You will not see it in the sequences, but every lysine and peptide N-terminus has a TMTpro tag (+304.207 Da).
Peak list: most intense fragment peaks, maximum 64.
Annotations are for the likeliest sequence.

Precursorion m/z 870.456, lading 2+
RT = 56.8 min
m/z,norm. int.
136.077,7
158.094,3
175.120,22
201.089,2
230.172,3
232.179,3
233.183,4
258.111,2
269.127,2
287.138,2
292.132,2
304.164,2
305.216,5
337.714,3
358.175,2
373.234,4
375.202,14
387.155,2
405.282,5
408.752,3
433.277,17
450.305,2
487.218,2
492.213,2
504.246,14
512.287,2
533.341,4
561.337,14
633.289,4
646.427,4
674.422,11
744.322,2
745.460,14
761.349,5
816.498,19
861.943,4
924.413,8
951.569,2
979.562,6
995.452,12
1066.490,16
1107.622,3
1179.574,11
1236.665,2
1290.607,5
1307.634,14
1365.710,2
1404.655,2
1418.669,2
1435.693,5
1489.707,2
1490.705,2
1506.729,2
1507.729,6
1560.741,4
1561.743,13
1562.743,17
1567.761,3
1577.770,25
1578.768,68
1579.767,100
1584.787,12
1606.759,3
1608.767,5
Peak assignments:
mz,ion
175.120,y1 +R
304.164,y2 +E
375.202,y3 +A
504.246,y4 +E
633.289,y5 +E
761.349,y6 +Q
924.413,y7 +Y
995.452,y8 +A
1066.490,y9 +A
1179.574,y10 +L
1307.634,y11 +Q
433.277,b1 +Q
561.337,b2 +Q
674.422,b3 +L
745.460,b4 +A
816.498,b5 +A
979.562,b6 +Y
1107.622,b7 +Q
1236.665,b8 +E
1365.710,b9 +E
158.094,y1-NH3
287.138,y2-NH3
358.175,y3-NH3
487.218,y4-NH3
744.322,y6-NH3
1290.607,y11-NH3
405.282,a1
533.341,a2
646.427,a3
951.569,a6
861.943,parent-NH3++
201.089,int(EA)
258.111,int(QE)
292.132,int(YQ)
387.155,int(QEE)
492.213,int(AYQE)
136.077,immonium Y
305.216,intact tag
Best hit: QQLAAYQEEAER (very strong)
Formula: C68[13C]7H119N19[15N]2O26; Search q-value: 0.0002; Protein: Homer protein homolog 1 (Homer1, Q9Z2Y3)

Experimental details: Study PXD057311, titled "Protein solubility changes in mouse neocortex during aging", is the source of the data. The sample under study is from Mus musculus. Recorded for this sample: run type: fraction series; material: neocortex; fraction: basic pH fraction 42. Peptides were generated by digestion with trypsin. The fragmentation method was HCD, and the measurements were made on Orbitrap Exploris 480.